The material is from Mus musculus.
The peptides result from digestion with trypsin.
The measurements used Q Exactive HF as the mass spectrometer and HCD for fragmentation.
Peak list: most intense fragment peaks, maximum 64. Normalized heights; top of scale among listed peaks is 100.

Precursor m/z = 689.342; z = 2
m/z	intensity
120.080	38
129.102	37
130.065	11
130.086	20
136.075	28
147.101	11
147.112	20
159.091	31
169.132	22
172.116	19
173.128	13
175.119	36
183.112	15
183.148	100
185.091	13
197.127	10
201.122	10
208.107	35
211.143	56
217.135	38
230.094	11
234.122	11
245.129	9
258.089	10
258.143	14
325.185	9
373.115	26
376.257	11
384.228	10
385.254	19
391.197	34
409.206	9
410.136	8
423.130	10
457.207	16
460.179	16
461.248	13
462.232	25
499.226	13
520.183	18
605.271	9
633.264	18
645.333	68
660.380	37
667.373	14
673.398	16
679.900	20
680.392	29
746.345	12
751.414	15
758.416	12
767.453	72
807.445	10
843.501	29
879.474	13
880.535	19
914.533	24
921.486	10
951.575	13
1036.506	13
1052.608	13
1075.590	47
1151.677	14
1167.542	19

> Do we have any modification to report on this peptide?
None.

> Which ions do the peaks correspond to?
y1 +K (147.112), y3 +WQ (461.248), y5 +PS (645.333), y6 +L (758.416), y7 +Y (921.486), y8 +D (1036.506), y9 +M (1167.542), b2 +PL (211.143), b4 +MD (457.207), y1-H2O (129.102), y1-NH3 (130.086), y2-NH3 (258.143), a2 (183.148), internal-MDY (410.136), internal-PSWQ (499.226), immonium Y (136.075), immonium W (159.091)

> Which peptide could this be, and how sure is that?
PLMDYLPSWQK
Estimated probability: 0.99

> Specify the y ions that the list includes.
y1, y3, y5, y6, y7, y8 and y9.